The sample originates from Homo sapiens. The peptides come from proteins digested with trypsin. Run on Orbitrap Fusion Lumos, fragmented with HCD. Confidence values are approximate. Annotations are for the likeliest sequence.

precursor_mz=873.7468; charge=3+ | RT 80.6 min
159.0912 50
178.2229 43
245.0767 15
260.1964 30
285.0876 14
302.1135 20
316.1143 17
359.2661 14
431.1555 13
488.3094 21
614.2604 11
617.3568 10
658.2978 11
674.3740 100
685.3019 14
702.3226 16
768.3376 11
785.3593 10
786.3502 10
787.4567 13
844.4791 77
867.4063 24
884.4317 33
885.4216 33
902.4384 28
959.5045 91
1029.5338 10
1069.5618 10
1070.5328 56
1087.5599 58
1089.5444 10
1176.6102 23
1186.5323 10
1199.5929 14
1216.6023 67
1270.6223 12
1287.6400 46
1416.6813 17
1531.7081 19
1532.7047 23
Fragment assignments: 260.20: y2, 359.27: y3, 488.31: y4, 674.37: y6, 787.46: y7, 844.48: y8, 959.50: y9, 1087.56: y10, 1216.60: y11, 1287.64: y12, 1416.68: y13, 1531.71: y14, 702.32: b5, 902.44: b7, 1070.53: y10-NH3, 1270.62: y12-NH3, 614.26: b4-NH3, 685.30: b5-NH3, 785.36: b6-H2O, 786.35: b6-NH3, 884.43: b7-H2O, 245.08: int(DE), 302.11: int(WD), 316.11: int(DEA), 431.16: int(WDE), 159.09: immonium W, 1532.70: y14 isotope
Candidates:
1) QEK[+114.0429]MATVWDEAEQDGIGEEVLK 99%
Elemental formula: C111H175N29O42S | Calculated monoisotopic mass: 2618.2170 Da | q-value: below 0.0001 | Protein's organism: Homo sapiens | Order not fixed by the main ion series: Q1-A5, T6-V7, G17-E18, L21-K22